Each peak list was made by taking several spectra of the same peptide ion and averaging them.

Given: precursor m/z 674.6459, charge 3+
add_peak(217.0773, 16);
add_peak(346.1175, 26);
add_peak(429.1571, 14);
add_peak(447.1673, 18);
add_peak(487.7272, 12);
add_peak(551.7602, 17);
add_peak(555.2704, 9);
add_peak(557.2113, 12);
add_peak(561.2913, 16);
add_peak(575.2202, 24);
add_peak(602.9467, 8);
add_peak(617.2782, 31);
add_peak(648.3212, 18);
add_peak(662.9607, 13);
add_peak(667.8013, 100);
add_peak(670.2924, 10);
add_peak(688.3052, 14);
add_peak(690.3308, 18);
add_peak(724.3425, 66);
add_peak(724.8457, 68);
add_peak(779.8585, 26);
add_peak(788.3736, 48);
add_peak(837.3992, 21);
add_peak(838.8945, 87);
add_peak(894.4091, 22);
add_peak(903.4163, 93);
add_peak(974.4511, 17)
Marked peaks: 561.2913 y5, 690.3308 y6, 837.3992 y7, 974.4511 y8, 487.7272 y8++, 551.7602 y9++, 617.2782 y10++, 667.8013 y11++, 724.3425 y12++, 788.3736 y13++, 838.8945 y14++, 903.4163 y15++, 217.0773 b2, 346.1175 b3, 447.1673 b4, 575.2202 b5, 688.3052 b6, 779.8585 y13-NH3++, 894.4091 y15-H2O++, 429.1571 b4-H2O, 557.2113 b5-H2O, 670.2924 b6-H2O, 724.8457 y12++ M+1
Shortlist: {"SEETQITMQHFESAIDR": 0.99}
Calculated monoisotopic mass: 2020.9160 Da
Backbone bonds with an ion: 11 of 16
Stretches of unproven order: S1-E2, S13-R17

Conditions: The sample was prepared from Zea mays. Fragment ions were generated by CID.